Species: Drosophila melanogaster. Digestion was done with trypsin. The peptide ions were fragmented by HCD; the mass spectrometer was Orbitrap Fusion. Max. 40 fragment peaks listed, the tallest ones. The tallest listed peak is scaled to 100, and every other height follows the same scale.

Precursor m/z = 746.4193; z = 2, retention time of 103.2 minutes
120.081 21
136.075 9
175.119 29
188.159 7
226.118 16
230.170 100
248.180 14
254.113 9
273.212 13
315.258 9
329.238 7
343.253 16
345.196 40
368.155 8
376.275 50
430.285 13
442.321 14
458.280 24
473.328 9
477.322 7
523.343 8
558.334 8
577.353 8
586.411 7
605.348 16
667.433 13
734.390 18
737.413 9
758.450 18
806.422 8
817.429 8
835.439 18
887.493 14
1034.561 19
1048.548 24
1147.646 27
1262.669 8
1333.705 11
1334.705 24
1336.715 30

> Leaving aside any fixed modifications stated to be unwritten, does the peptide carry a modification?
Yes, it has a TMT 6/10/11-plex tag on the N-terminus.

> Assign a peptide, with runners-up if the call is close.
(tmt)-DLFETVGGVIGR (99%)

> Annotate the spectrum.
120.08 (imm F); 175.12 (y1); 230.17 (cleaved tag); 345.20 (b1); 430.29 (a2); 458.28 (b2); 558.33 (y6); 577.35 (a3); 605.35 (b3); 734.39 (b4); 737.41 (p-H2O++); 758.45 (y8); 817.43 (b5-H2O); 835.44 (b5); 887.49 (y9); 1034.56 (y10); 1048.55 (b8); 1147.65 (y11)

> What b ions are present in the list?
b1, b2, b3, b4, b5 and b8.

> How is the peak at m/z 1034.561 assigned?
The annotation at m/z 1034.561 is y10, which stands for the last 10 residues (FETVGGVIGR), charge 1+.

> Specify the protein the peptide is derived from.
Beta-alanyl-bioamine nonribosomal peptide synthetase ebony (e, Q9VDC6), residues 581 to 592.

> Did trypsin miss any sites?
Missed sites: 0.